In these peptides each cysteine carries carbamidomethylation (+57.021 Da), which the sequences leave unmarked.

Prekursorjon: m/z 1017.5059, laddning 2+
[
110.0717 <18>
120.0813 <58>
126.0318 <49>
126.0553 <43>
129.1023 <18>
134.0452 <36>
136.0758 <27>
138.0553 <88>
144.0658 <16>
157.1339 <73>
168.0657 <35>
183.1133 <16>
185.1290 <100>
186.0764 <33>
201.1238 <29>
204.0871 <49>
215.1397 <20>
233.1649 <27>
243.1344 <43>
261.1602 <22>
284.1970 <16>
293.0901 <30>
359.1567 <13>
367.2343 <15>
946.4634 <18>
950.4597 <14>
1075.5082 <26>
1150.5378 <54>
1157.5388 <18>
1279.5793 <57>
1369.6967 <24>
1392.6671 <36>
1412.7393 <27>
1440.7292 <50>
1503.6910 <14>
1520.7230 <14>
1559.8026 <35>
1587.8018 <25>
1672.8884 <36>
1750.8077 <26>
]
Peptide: AIVTEQLEAEREAFLEAD (0.99)
Mass error: +0.9 ppm
Intensity explained: 63%
Backbone bonds with an ion: 11 of 17
Specificity: one end was not made by the enzyme
Residues the ladder does not order: A1-I2, T4-E5, A9-E10, R11-E12, L15-A17
Explained peaks: {"b(2)": 185.13, "a(2)": 157.13, "imm F": 120.08, "y(11)": 1279.58, "y(10)": 1150.54, "b(13)": 1440.73, "internal LE": 243.13, "y(1)": 134.05, "y(12)": 1392.67, "a(14)": 1559.80, "internal VT": 201.12, "a(13)": 1412.74, "internal FL-CO": 233.16, "y(15)": 1750.81, "b(14)": 1587.80, "b(12)": 1369.70, "internal FL": 261.16, "internal LE-CO": 215.14, "internal VT-H2O": 183.11, "b(3)": 284.20, "b(4)-H2O": 367.23, "y(8)": 950.46, "y(13)-NH3": 1503.69, "y(13)": 1520.72, "internal TEQ": 359.16}

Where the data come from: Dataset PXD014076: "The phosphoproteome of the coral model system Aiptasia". Organism of origin: Exaiptasia diaphana. Sample details: material: whole anemones; extract: TiO2 phosphopeptide enrichment after high pH fractionation. Digestion was done with trypsin. Fragments with a clear isotope pattern were recalculated as singly charged ions.